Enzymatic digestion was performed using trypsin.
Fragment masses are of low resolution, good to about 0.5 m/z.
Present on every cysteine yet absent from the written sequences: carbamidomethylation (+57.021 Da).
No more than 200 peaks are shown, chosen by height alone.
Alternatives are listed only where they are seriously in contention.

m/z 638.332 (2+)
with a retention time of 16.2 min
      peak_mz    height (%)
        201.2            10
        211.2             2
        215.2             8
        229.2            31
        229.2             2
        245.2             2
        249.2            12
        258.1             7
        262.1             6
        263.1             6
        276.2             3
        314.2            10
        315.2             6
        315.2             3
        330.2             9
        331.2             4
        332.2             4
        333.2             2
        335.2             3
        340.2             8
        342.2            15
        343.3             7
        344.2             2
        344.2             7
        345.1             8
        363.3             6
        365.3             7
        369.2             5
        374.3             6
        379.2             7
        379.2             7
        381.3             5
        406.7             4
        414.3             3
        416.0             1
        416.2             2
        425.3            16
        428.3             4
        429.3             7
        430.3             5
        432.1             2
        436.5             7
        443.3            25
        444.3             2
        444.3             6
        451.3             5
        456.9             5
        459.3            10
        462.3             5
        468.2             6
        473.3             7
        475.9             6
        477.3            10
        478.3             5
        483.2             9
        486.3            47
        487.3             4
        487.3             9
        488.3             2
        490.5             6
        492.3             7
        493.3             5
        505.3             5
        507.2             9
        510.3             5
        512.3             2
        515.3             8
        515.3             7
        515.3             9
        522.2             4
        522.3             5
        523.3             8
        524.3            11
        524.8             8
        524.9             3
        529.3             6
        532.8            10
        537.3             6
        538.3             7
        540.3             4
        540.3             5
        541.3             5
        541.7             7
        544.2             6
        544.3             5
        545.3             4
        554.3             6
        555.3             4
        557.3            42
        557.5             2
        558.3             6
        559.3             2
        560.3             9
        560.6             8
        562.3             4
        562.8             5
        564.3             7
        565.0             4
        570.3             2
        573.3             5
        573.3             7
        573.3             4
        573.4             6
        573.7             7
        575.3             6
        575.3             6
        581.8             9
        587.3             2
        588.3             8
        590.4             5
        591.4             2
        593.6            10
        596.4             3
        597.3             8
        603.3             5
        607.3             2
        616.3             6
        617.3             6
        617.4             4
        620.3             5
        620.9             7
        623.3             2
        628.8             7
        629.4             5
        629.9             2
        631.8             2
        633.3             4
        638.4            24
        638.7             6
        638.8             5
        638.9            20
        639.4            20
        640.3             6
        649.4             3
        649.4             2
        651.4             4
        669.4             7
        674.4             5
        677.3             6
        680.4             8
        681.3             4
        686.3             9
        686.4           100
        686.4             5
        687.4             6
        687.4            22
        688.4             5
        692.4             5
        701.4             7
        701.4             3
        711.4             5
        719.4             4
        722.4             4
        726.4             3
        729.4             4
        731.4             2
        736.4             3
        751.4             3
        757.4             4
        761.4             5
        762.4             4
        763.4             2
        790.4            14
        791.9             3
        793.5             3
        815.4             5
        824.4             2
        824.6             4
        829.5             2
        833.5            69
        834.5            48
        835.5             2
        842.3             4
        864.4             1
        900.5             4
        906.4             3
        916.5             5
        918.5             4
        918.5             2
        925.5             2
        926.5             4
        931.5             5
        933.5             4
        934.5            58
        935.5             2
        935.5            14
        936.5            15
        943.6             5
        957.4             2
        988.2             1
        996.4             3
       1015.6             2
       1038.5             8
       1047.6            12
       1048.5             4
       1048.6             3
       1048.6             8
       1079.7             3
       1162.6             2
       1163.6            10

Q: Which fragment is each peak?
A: 429.3 y4; 486.3 y5; 557.3 y6; 686.4 y7; 833.5 y8; 934.5 y9; 1047.6 y10; 524.3 y10^2; 581.8 y11^2; 229.2 b2; 342.2 b3; 443.3 b4; 590.4 b5; 719.4 b6; 790.4 b7; 815.4 y8-H2O; 515.3 y10-H2O^2; 211.2 b2-H2O; 425.3 b4-H2O; 701.4 b6-H2O; 829.5 b8-H2O; 926.5 b9-H2O; 201.2 a2; 562.3 a5; 314.2 a3 or y3-H2O; 444.3 b4 M+1; 487.3 y5 M+1; 591.4 b5 M+1; 935.5 y9 M+1; 1048.5 y10 M+1

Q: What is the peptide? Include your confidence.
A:
#1 IDITFEAGPQGK 99%